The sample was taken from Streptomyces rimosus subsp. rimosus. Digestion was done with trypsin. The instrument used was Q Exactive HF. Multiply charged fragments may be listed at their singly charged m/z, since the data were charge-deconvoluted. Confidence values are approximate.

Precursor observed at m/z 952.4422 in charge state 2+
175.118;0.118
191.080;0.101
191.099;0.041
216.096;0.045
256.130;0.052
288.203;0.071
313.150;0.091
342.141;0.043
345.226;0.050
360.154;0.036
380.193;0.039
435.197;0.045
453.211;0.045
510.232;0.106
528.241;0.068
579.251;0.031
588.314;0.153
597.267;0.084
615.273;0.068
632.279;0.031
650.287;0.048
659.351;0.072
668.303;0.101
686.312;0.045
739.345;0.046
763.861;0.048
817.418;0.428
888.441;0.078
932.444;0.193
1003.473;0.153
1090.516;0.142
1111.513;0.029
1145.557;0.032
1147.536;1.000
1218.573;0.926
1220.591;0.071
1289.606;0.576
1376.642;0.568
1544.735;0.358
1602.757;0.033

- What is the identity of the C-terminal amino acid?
  Arginine, symbol R.

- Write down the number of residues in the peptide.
  Number of residues: 23.

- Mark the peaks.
  175.118 (y1), 345.226 (y3), 588.314 (y6), 659.351 (y7), 817.418 (y9), 932.444 (y10), 1003.473 (y11), 1090.516 (y12), 1147.536 (y13), 1218.573 (y14), 1289.606 (y15), 1376.642 (y16), 1544.735 (y18), 216.096 (b3), 360.154 (b5), 528.241 (b7), 615.273 (b8), 686.312 (b9), 763.861 (y18-18(2+)), 342.141 (b5-18), 510.232 (b7-18), 597.267 (b8-18), 668.303 (b9-18), 739.345 (b10-18), 256.130 (int PAS), 313.150 (int ASGP)

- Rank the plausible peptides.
  SGASGPASAAGSADGTAGGEAVR 99%

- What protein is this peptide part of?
  Secreted protein (SRIMR7_27295, A0ABY3Z8Q6), residues 211 to 233.

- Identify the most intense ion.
  m/z 1147.536 = y13; the last 13 residues (GSADGTAGGEAVR), charge 1+.

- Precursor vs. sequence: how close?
  From the calculated m/z, 952.4407, an error of +1.6 ppm follows.